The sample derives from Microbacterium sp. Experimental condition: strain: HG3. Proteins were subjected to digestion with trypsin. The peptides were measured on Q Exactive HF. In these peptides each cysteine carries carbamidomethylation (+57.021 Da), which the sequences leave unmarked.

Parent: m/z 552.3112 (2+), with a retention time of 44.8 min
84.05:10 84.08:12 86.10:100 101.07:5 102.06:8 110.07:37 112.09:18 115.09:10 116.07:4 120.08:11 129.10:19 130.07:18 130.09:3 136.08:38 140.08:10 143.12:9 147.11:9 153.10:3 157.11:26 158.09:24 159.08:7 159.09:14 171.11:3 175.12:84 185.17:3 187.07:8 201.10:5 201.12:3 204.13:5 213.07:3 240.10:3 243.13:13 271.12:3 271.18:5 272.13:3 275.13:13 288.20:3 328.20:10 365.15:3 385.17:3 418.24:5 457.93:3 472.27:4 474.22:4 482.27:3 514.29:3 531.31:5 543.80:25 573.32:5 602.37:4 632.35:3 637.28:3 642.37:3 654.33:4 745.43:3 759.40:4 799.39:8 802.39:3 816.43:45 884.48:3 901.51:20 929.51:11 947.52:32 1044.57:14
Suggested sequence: RMALTWGIR, probability 0.99
Modifications: none | Error: +0.8 ppm
Marked peaks: 86.10 imm. L/I; 175.12 y1; 816.43 b7; 947.52 y8; 157.11 y1-H2O; 543.80 prec-NH3++; 158.09 y1-NH3; 901.51 a8; 112.09 imm. R-NH3; 159.09 imm. W; 929.51 b8; 328.20 y3-NH3; 143.12 internal-GI-CO; 799.39 b7-NH3; 573.32 b5; 271.18 y2-NH3; 531.31 y4; 759.40 b6; 472.27 b4; 632.35 y5; 745.43 y6; 288.20 y2; 171.11 internal-GI; 514.29 y4-NH3; 271.12 b2-NH3